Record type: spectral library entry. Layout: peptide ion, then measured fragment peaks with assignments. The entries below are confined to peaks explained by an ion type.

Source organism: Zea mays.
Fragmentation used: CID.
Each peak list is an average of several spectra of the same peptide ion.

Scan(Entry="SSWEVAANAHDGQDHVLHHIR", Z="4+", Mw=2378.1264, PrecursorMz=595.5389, peak_list=[(288.129, 27, "int(WE-CO)"), (316.121, 47, "int(WE)"), (425.253, 14, "y3"), (550.266, 43, "y14 3+"), (562.317, 62, "y4"), (597.625, 67, "y16 3+"), (630.648, 76, "y17 3+"), (663.825, 29, "y11 2+"), (664.337, 23, "y11 2+ iso1"), (673.662, 72, "y18 3+"), (675.396, 100, "y5"), (732.356, 43, "y12 2+"), (759.356, 36, "y13-NH3 2+"), (767.869, 44, "y13 2+"), (774.468, 61, "y6"), (824.895, 49, "y14 2+"), (860.415, 43, "y15 2+"), (887.418, 23, "y16-NH3 2+"), (895.928, 42, "y16 2+"), (945.470, 32, "y17 2+")])
Estimated probability: 99%

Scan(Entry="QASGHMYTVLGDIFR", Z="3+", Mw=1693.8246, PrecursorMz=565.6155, peak_list=[(435.264, 12, "y3"), (463.197, 9, "b5-H2O"), (464.185, 10, "b5-NH3"), (481.209, 9, "b5"), (550.288, 9, "y4"), (595.226, 12, "b6-NH3"), (607.310, 100, "y5"), (720.394, 68, "y6"), (758.281, 10, "b7-NH3"), (775.300, 8, "b7"), (783.884, 8, "y14 2+"), (819.460, 18, "y7"), (858.348, 9, "b8-H2O"), (859.330, 17, "b8-NH3"), (876.357, 12, "b8"), (920.507, 19, "y8"), (957.419, 6, "b9-H2O"), (958.398, 11, "b9-NH3"), (1083.575, 8, "y9")])
Estimated probability: 99%

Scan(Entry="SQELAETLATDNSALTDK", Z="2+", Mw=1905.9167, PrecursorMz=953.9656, peak_list=[(345.134, 43, "b3"), (363.181, 20, "y3"), (458.218, 48, "b4"), (529.252, 47, "b5"), (634.333, 12, "y6"), (658.292, 44, "b6"), (741.331, 26, "b7-H2O"), (748.373, 28, "y7"), (759.341, 45, "b7"), (846.407, 23, "y16 2+"), (854.413, 45, "b8-H2O"), (863.396, 39, "y8"), (872.425, 32, "b8"), (925.451, 13, "b9-H2O"), (943.462, 33, "b9"), (944.947, 44, "p-H2O 2+"), (946.433, 26, "y9-H2O"), (964.445, 69, "y9"), (1035.483, 100, "y10"), (1148.562, 24, "y11"), (1249.614, 26, "y12"), (1378.650, 22, "y13"), (1449.692, 15, "y14")])
Estimated probability: 99%